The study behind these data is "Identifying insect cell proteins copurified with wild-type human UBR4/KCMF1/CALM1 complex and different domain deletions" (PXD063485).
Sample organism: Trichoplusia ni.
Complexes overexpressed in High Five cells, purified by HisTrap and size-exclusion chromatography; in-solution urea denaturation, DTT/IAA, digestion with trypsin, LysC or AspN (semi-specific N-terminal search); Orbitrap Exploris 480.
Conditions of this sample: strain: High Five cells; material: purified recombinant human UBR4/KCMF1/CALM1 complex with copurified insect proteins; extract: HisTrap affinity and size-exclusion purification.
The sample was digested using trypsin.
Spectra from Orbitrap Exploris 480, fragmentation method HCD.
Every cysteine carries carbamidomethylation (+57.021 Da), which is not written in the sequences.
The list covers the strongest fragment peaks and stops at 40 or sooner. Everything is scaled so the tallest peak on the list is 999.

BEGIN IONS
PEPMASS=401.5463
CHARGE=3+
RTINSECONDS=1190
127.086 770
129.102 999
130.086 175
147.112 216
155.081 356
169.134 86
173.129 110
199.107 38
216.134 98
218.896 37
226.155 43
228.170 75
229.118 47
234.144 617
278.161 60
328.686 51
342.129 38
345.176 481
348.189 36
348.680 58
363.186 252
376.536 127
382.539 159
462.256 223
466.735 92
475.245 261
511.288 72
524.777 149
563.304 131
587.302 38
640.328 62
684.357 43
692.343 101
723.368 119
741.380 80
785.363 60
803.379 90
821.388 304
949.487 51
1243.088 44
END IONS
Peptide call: GPVKEETVESK, probability 0.99
Molecular formula: C51H87N13O20
Theoretical neutral mass: 1201.6190 Da
Precursor mass error: -1.6 ppm
Matched intensity: 89%
Bond coverage: 10 of 10
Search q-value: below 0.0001
Protein: AT-rich interactive domain-containing protein 4A isoform X2 (LOC113504862, A0A7E5WQX1)
Location: 1086-1096
Organism: Trichoplusia ni
Fragment matches:
127.086	a2+
129.102	y1-H2O+
130.086	y1-NH3+
147.112	y1+
155.081	b2+
216.134	y2-H2O+
226.155	a3+
228.170	VK internal
229.118	VE internal
234.144	y2+
345.176	y3-H2O+
363.186	y3+
382.539	y10+++
462.256	y4+
466.735	y8-NH3++
475.245	y8++
511.288	b5+
524.777	y9++
563.304	y5+
640.328	b6+
684.357	PVKEET internal
692.343	y6+
723.368	b7-H2O+
741.380	b7+
803.379	y7-H2O+
821.388	y7+
949.487	y8+